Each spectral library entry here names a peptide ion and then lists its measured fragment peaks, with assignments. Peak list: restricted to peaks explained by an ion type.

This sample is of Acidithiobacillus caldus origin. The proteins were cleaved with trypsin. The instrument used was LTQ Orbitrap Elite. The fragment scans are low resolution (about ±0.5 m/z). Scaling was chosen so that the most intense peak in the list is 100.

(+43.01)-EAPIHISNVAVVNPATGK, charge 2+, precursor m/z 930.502
455.2 7 y5-H2O
473.3 27 y5
474.3 7 y5 isotope
574.3 5 b5-NH3
587.3 32 y6
588.3 11 y6 isotope
591.3 26 b5
592.2 6 b5 isotope
686.5 28 y7
687.4 10 y7 isotope
703.9 21 y14^2
704.4 51 b6
705.4 8 b6 isotope
785.5 26 y8
786.5 8 y8 isotope
809.0 54 y16^2
844.5 99 y17^2
856.5 38 y9
887.6 69 b8-H2O
921.1 60 precursor-H2O^2
987.5 8 b9-NH3
1004.5 15 b9
1005.6 11 b9 isotope
1047.6 7 a10
1058.6 6 b10-NH3
1069.7 16 y11
1075.6 11 b10
1156.7 100 y12
1157.7 62 y12 isotope
1174.6 18 b11
1175.6 13 b11 isotope
1256.8 7 b12-NH3
1269.7 34 y13
1270.8 18 y13 isotope
1273.7 30 b12
1274.7 23 b12 isotope
1387.8 16 b13
1406.8 11 y14
1407.9 11 y14 isotope
Certainty: 85%

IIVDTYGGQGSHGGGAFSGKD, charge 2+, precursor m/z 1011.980
406.2 16 y4
553.2 32 y5
606.4 14 y6-H2O
607.5 6 y6-H2O isotope
624.2 12 y6
663.4 6 y7-H2O
681.4 13 y7
687.4 11 b6-H2O
720.3 11 y8-H2O
738.4 22 y8
791.9 49 y17^2
795.4 64 y9
796.4 23 y9 isotope
801.4 12 b8-H2O
849.4 57 y18^2
899.0 56 y19^2
932.5 29 y10
947.5 30 b9
1003.0 36 precursor-H2O^2
1073.5 12 b11-H2O
1076.5 51 y12
1077.5 19 y12 isotope
1187.6 15 y13-NH3
1228.6 46 b12
1229.6 11 b12 isotope
1261.6 31 y14
1262.6 19 y14 isotope
1285.7 16 b13
1286.6 7 b13 isotope
1318.6 100 y15
1319.7 45 y15 isotope
1342.6 12 b14
1481.6 48 y16
1482.6 13 y16 isotope
1582.8 23 y17
1617.6 29 b17
1618.7 18 b17 isotope
Certainty: 99%

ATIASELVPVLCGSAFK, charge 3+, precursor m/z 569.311
393.2 6 b8^2
461.3 100 y9^2
509.3 4 y5
510.9 3 y10^2
547.9 5 b11^2
612.3 7 y6
613.4 3 y6 isotope
668.4 5 b7-H2O
686.4 6 b7
725.4 7 y7
767.5 23 y15^2 or b8-H2O
780.5 2 b16^2
785.5 12 b8
786.5 5 b8 isotope
921.6 13 y9
922.6 5 y9 isotope
981.6 2 b10
982.6 1 b10 isotope
Certainty: 99%